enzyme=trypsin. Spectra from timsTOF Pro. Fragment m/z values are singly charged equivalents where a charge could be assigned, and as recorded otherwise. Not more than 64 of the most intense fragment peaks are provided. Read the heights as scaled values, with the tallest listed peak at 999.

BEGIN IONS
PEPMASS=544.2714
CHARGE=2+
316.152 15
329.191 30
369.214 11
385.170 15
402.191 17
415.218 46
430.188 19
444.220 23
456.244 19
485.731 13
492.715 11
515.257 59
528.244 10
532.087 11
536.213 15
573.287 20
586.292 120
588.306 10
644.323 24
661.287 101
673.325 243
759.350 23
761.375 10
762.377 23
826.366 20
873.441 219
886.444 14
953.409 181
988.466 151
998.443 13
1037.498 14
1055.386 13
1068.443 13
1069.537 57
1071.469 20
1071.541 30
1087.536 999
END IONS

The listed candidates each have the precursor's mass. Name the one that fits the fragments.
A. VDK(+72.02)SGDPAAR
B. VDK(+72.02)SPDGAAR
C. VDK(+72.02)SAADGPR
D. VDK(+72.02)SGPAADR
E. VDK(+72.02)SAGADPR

Option C, VDK(+72.02)SAADGPR.

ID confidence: fairly high
Peak annotations: 329.191 -> y3, 444.220 -> y4, 515.257 -> y5, 586.292 -> y6, 673.325 -> y7, 873.441 -> y8, 988.466 -> y9, 415.218 -> b3, 573.287 -> b5, 644.323 -> b6, 759.350 -> b7, 485.731 -> y9-H2O++, 1087.536 -> precursor